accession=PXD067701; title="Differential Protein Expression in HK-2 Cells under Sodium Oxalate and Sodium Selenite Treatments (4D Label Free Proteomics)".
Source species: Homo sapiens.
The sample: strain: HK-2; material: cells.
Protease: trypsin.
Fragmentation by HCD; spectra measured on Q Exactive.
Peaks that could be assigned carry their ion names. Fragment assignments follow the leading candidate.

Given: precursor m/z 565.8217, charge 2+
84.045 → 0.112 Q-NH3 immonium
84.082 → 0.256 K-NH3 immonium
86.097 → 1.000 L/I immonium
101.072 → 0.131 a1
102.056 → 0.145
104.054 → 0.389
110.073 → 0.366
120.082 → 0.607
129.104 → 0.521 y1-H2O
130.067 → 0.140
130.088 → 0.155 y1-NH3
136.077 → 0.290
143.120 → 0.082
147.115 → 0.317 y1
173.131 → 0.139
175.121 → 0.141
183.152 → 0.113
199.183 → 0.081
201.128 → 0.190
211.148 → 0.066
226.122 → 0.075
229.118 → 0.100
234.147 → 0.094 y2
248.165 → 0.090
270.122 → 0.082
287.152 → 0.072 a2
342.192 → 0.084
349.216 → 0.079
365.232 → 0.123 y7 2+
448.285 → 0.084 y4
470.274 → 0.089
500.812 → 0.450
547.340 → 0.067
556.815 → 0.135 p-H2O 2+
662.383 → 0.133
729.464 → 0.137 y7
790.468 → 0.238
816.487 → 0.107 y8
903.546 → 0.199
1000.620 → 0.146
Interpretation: QWSPALTISK [99%]
Mods: none
Precursor error: +13.9 ppm
Explained intensity: 41%
Bonds covered: 5 of 9
Measured neutral mass: 1129.629 Da
Residues whose order the peaks leave open: Q1-W2, P4-L6, T7-I8